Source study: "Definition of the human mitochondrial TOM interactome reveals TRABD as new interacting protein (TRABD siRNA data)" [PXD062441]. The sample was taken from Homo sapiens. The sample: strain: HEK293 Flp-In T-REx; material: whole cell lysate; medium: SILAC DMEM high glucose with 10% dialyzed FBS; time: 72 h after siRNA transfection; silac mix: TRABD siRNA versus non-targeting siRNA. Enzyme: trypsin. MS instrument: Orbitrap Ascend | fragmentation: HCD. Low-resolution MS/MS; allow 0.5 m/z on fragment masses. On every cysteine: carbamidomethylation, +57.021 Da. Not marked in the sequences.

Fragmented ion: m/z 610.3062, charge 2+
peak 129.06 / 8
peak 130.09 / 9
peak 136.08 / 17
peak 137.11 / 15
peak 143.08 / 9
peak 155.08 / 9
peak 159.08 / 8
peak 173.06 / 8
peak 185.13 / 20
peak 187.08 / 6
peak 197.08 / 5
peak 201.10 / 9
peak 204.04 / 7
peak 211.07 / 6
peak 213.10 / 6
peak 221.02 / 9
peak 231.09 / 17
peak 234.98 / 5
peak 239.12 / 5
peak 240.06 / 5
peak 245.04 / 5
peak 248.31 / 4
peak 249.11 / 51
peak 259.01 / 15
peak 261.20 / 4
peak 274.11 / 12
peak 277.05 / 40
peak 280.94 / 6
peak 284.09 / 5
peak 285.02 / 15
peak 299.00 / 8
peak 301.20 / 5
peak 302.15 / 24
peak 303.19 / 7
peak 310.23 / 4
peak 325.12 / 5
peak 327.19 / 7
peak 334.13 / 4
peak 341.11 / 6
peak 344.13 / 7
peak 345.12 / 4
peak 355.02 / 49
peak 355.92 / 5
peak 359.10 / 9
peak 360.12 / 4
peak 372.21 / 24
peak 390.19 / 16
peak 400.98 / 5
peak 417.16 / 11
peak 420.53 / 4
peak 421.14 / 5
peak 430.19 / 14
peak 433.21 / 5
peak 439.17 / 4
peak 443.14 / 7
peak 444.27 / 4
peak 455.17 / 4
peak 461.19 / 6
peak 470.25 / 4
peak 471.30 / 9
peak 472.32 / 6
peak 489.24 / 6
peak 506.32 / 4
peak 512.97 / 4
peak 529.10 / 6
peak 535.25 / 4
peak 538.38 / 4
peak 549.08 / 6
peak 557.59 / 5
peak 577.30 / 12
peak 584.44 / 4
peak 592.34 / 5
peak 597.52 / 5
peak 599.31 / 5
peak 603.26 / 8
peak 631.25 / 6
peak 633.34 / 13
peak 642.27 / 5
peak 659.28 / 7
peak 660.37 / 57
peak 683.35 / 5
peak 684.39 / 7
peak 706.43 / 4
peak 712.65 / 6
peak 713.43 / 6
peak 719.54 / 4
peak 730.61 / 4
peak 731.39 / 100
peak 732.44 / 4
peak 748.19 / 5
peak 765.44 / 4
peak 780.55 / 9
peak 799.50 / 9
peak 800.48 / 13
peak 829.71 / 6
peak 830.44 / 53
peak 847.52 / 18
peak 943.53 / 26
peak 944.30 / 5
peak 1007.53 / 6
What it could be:
* EFLVAGGEDFK[+8.0142] (99%)
Calculated monoisotopic mass: 1218.6012 Da
Mass error: -2.7 ppm
Intensity explained: 43%
Organism: Homo sapiens
Measured neutral mass: 1218.598 Da
Marked peaks: {"y7+": 731.39, "y6+": 660.37, "y8+": 830.44, "a2+": 249.11, "b2+": 277.05, "y9+": 943.53, "y2+ or y5++": 302.15, "b3-H2O+": 372.21, "b3+": 390.19, "y3+": 417.16, "b4-H2O+": 471.30, "y1+": 155.08, "y5+": 603.26, "y7-H2O+": 713.43, "a4+": 461.19, "b4+": 489.24, "b6-H2O+": 599.31, "y6-H2O+": 642.27, "y7+ iso1": 732.44}